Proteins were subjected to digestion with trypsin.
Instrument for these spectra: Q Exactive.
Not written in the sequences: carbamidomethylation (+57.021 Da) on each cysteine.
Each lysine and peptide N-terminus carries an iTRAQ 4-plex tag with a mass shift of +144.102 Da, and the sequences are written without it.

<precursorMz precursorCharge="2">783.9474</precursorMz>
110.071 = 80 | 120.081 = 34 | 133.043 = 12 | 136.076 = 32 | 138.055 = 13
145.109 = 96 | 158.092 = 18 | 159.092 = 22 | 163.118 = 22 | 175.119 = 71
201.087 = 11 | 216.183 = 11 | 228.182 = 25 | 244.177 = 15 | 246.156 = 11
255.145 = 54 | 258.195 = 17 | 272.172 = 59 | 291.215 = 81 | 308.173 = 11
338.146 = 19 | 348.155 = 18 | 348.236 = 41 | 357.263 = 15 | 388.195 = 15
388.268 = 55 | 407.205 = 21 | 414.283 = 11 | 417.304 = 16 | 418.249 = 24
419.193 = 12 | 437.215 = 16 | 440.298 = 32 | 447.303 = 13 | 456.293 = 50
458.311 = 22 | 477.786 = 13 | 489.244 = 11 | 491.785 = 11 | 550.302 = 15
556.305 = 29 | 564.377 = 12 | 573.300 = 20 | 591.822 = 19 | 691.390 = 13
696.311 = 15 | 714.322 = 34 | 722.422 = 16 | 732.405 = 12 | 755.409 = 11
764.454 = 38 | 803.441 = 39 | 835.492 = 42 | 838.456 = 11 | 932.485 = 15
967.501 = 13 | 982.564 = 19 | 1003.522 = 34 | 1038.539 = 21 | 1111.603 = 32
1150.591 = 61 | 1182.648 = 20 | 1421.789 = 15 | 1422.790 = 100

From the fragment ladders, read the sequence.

From precursor m/z 783.9474 and charge 2+, the neutral mass comes to 1565.880 Da.

y fragments, read from the C-terminus, starting with one water and one proton (19.018):
y1 175.119: +156.101 = R
y2 272.172: +97.053 = P
y4 456.293: +184.121 = maybe A + L/I; order not shown
y6 732.405: +276.112 = maybe E + F; order not shown
y7 803.441: +71.036 = A
y8 932.485: +129.044 = E
y9 1003.522: +71.037 = A
y10 1150.591: +147.069 = F
What is left from the last y ion to MH+: 416.30 = K(+144.10) with the terminal +144.10

b fragments, read from the N-terminus, starting with one proton (1.007):
b1 417.304: +416.297 = K(+144.10) with the terminal +144.10
b2 564.377: +147.073 = F
b4 764.454: +200.077 = maybe A + E; order not shown
b5 835.492: +71.038 = A
b6 982.564: +147.072 = F
b7 1111.603: +129.039 = E
b8 1182.648: +71.045 = A
Going from the last b ion to the whole peptide (MH+ minus water): 366.23 = a gap, left open

Given the precursor mass, the b ion at 1182.648 and the y ion at 272.172 break bonds that are 113.07 apart: L/I

Match = KFAEAFEAIPR, mass (calc.) = 1565.881 Da. Telling L from I takes more than these masses.

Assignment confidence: 99%
Peaks accounted for:
- tag ion, 145.11
- y1, 175.12
- y10, 1150.59
- y2, 272.17
- y2-NH3, 255.15
- y4, 456.29
- b5, 835.49
- y7, 803.44
- b4, 764.45
- y9, 1003.52
- immonium F, 120.08
- b7, 1111.60
- b7^2+, 556.31
- b5^2+, 418.25
- b8, 1182.65
- b6, 982.56
- b8^2+, 591.82
- internal FAE, 348.16
- y1-NH3, 158.09
- b1, 417.30
- y8, 932.49
- internal FAEA, 419.19
- b2, 564.38
- y6, 732.41
- internal AE, 201.09
- b6^2+, 491.79